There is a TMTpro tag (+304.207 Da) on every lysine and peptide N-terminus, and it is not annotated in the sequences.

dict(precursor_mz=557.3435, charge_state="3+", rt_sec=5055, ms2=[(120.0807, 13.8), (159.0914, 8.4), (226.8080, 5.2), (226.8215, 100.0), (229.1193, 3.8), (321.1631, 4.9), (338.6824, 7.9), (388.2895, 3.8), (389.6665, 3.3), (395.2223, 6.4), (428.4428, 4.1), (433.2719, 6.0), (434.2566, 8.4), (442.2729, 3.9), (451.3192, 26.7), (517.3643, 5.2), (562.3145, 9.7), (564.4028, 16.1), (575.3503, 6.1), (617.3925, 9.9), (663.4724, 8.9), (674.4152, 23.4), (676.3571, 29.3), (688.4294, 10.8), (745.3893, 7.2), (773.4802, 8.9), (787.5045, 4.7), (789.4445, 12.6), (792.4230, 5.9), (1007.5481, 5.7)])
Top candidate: EQNIFAVLK
Estimated probability: 99%
Other candidates: none in contention
Molecular formula: C65[13C]14H130N14[15N]4O20; Calculated mass: 1669.0060 Da; Mass error: +1.6 ppm; Matched intensity: 35%; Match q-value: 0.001; Residues the ladder does not order: F5-A6
Fragment ions:
imm F 120.0807
b1 434.2566
y1 451.3192
b2 562.3145
y2 564.4028
y3 663.4724
b3 676.3571
b4 789.4445
b6 1007.5481

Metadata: Peptides were generated by digestion with trypsin. The spectra were recorded on Orbitrap Fusion Lumos.